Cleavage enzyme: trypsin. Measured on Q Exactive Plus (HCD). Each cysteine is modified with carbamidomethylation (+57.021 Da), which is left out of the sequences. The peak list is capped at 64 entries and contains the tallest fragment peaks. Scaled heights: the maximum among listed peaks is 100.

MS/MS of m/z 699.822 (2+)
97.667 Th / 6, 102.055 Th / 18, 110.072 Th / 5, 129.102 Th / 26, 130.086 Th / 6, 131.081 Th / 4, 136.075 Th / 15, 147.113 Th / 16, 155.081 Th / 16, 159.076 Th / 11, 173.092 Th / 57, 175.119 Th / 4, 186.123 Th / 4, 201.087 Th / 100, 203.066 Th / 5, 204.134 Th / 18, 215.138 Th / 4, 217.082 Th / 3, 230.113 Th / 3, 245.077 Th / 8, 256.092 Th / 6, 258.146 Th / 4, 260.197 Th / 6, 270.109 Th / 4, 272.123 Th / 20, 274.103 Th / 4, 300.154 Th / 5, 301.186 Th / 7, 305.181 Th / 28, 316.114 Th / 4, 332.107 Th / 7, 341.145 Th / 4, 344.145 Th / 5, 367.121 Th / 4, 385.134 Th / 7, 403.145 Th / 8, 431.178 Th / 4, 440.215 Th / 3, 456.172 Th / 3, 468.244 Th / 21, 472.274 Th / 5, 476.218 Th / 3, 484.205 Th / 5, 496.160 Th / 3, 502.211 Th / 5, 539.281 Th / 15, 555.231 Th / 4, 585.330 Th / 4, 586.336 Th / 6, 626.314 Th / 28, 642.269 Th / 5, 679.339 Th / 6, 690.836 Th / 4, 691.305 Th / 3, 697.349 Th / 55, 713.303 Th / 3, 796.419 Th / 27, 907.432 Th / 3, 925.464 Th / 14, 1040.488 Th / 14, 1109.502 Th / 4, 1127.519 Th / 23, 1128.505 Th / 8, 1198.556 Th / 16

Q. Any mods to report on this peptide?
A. The answer is no.

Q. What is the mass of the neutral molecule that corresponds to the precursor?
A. M = (m/z − 1.00728) × 2 = 1397.629 Da.

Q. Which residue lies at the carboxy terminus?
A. Lysine, K.

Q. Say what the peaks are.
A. y1 147.113, y2 204.134, y3 305.181, y4 468.244, y5 539.281, y6 626.314, y7 697.349, y8 796.419, y9 925.464, y10 1040.488, y11 1127.519, y12 1198.556, b2 201.087, b3 272.123, y1-H2O 129.102, y1-NH3 130.086, y2-H2O 186.123, y7-H2O 679.339, y11-H2O 1109.502, b4-H2O 341.145, b5-H2O 456.172, a2 173.092, precursor-NH3++ 691.305, int AS-CO 131.081, int AS 159.076, int SD 203.066, int DE-CO 217.082, int ASA 230.113, int DE 245.077, int ASD-H2O 256.092, int VAS 258.146, int ASD 274.103, int EVA 300.154, int SDE 332.107, int DEV 344.145, int EASD 403.145, int SDEV 431.178, E immonium 102.055, Y immonium 136.075

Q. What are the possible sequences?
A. {"AEASDEVASAYTGK": "99%"}